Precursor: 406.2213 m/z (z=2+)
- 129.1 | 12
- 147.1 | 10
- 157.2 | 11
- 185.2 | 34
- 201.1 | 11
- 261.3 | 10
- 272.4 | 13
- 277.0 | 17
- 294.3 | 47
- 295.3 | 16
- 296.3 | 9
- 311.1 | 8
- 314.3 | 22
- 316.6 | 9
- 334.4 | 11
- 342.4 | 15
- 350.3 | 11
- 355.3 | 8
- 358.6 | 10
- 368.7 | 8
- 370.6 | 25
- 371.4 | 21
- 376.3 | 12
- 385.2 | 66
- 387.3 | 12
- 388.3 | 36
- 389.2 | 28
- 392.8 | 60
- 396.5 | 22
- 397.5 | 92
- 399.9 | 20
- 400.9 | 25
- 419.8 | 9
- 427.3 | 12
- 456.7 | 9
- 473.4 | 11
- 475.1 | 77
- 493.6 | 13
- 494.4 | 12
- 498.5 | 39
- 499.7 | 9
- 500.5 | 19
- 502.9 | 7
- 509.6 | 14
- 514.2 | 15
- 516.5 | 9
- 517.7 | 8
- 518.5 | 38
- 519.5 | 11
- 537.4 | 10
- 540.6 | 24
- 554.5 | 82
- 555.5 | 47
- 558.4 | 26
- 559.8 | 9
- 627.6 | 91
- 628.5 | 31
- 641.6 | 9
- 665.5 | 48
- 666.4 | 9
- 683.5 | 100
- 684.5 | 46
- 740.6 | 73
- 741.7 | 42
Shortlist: {"AGEFLFK": 0.95}
Modifications: none | Formula: C40H58N8O10 | Matched intensity: 38% | Organism: Selaginella moellendorffii | Neutral mass: 810.428 Da | Order taken from the database: F4-L5
Explained peaks: 294.3 y2 +FK | 554.5 y4 +FL | 683.5 y5 +E | 342.4 y5++ | 740.6 y6 +G | 129.1 b2 +AG | 518.5 b5 +EFL | 665.5 b6 +F | 387.3 b4-H2O | 397.5 precursor-H2O++ | 519.5 b5 M+1 | 666.4 b6 M+1 | 684.5 y5 M+1 | 741.7 y6 M+1

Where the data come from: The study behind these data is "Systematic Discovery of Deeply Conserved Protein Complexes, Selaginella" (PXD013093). Taxon: Selaginella moellendorffii. Experimental condition: run type: fraction series; material: green tissue; extract: native protein extract, size exclusion chromatography; fraction: SEC fraction 30. Protease: trypsin. Instrument for these spectra: Orbitrap Fusion Lumos. Fragments were measured at unit resolution, so match them within 0.5 m/z.